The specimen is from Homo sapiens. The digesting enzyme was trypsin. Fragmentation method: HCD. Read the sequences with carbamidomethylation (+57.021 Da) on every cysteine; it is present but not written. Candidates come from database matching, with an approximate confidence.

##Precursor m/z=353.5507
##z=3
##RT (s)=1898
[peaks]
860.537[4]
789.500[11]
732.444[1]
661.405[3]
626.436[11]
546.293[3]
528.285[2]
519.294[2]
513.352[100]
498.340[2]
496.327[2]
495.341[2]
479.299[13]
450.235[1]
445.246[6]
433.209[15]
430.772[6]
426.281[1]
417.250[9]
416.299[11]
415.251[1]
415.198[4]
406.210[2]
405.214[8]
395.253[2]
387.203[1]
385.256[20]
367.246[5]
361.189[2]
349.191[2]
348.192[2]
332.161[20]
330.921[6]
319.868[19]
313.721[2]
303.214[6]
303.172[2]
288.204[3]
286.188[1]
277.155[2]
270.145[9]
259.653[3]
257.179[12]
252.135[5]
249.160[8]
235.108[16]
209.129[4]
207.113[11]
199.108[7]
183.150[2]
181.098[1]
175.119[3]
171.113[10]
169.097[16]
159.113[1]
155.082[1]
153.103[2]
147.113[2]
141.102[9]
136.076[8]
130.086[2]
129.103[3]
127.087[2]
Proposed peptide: TPAYIPIRK (confidence 0.99)
PTMs: none
Theoretical neutral mass: 1057.6284 Da
Bonds covered: 8 of 8
Source protein: Procollagen galactosyltransferase 1 (COLGALT1, Q8NBJ5)
Residues: 214-222
Protein's organism: Homo sapiens
Neutral mass: 1057.630 Da
Stretches of unproven order: none
Peak labels: y1 (147.113); y2 (303.214); y3 (416.299); y4 (513.352); y4^2 (257.179); y5 (626.436); y5^2 (313.721); y6 (789.500); y6^2 (395.253); y7 (860.537); y7^2 (430.772); y8^2 (479.299); y8^3 (319.868); b2 (199.108); b3 (270.145); b4 (433.209); b5 (546.293); y1-H2O (129.103); y1-NH3 (130.086); y2-NH3 (286.188); y4-H2O (495.341); y4-NH3 (496.327); b2-H2O (181.098); b3-H2O (252.135); b4-H2O (415.198); b5-H2O (528.285); a2 (171.113); a4 (405.214); int PA-CO (141.102); int PA (169.097); int AY-CO (207.113); int AY (235.108); int YI-CO (249.160); int YI (277.155); int PAY (332.161); int AYI (348.192); int PIR (367.246); int PAYI (445.246); imm(Y) (136.076)